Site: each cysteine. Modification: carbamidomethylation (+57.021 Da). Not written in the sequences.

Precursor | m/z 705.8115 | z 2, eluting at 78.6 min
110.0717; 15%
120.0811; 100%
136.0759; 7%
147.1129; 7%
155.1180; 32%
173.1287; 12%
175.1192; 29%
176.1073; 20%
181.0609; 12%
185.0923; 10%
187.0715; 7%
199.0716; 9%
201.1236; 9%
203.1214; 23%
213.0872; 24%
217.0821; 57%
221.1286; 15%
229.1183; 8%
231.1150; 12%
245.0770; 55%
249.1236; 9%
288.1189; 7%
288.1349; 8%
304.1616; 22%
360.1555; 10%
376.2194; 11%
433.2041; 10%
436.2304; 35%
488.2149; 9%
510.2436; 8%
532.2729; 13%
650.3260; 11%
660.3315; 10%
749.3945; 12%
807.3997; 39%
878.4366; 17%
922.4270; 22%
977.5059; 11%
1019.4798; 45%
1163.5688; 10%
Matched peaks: {"175.1192": "y1", "304.1616": "y2", "433.2041": "y3", "532.2729": "y4", "660.3315": "y5", "807.3997": "y6", "922.4270": "y7", "1019.4798": "y8", "510.2436": "y8++", "245.0770": "b2", "217.0821": "a2", "185.0923": "internal PD-CO", "201.1236": "internal VE-CO", "213.0872": "internal PD", "229.1183": "internal VE", "360.1555": "internal FPD", "488.2149": "internal PDFQ", "120.0811": "imm. F"}
Top candidate: DEFPDFQVEER, confident, 99%
Modified residues: none | Chemical formula: C62H87N15O23 | Error: -1.0 ppm | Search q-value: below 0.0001 | Residues the ladder does not order: D1-E2
Another precursor seems to contribute: FTGEVEVVDGGFR [z=2] - b2 249.1236, y4 436.2304, y6 650.3260, y7 749.3945, y8 878.4366, y9 977.5059, y11 1163.5688

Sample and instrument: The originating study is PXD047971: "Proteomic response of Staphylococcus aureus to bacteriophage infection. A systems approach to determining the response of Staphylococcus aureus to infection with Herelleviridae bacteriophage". Species of origin: Staphylococcus aureus. The sample: strain: SA191REV (sequence type 239); material: cells; medium: LB. Protein cleavage by trypsin. The experiment used Q Exactive HF as its mass spectrometer.